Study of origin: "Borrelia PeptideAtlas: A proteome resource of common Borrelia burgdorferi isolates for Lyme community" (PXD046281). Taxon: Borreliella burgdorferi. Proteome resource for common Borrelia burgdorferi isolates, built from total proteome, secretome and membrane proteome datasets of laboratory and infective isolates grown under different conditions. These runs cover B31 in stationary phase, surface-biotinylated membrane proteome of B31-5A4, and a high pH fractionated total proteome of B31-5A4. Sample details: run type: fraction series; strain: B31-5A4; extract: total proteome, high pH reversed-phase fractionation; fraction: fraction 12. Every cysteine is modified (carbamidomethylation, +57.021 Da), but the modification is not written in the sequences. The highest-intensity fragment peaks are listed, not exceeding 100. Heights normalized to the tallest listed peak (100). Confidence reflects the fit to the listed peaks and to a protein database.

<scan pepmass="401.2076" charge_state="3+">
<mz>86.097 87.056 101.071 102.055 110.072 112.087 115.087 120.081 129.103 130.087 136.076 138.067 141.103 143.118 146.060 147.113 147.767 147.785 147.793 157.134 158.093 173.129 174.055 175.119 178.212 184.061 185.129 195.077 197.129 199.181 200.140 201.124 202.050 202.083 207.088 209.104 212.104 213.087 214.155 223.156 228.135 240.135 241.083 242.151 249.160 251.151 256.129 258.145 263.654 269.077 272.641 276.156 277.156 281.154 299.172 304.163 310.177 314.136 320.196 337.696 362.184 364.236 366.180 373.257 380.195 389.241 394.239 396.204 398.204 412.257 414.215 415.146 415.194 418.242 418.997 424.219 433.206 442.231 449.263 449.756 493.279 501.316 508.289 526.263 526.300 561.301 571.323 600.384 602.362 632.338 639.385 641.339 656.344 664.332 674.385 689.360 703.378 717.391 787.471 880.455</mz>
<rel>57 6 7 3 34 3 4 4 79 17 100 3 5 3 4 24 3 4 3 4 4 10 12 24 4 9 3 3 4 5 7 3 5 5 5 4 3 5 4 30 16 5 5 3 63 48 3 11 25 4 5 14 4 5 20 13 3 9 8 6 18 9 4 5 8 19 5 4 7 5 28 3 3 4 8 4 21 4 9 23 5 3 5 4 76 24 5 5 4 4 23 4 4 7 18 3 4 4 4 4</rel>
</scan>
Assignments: [(147.113, "y1"), (276.156, "y2"), (414.215, "y7++"), (561.301, "b5"), (281.154, "b5++"), (674.385, "b6"), (337.696, "b6++"), (129.103, "y1-H2O"), (130.087, "y1-NH3"), (258.145, "y2-H2O"), (362.184, "y6-NH3++"), (272.641, "b5-NH3++"), (366.180, "int(IDH)"), (86.097, "L/I immonium"), (102.055, "E immonium"), (110.072, "H immonium"), (120.081, "F immonium"), (277.156, "y2 M+1")]
Possible peptides: {"[Acetyl]-GFKSVIDHEK": "90%"}
Modified residues: acetylation on the N-terminus
Molecular formula: C54H84N14O17
Monoisotopic mass: 1200.6139 Da
Precursor mass error: -10.7 ppm
Backbone bonds with an ion: 5 of 9
Precursor neutral mass: 1200.601 Da
Residues whose order the peaks leave open: G1-K3, S4-V5, D7-H8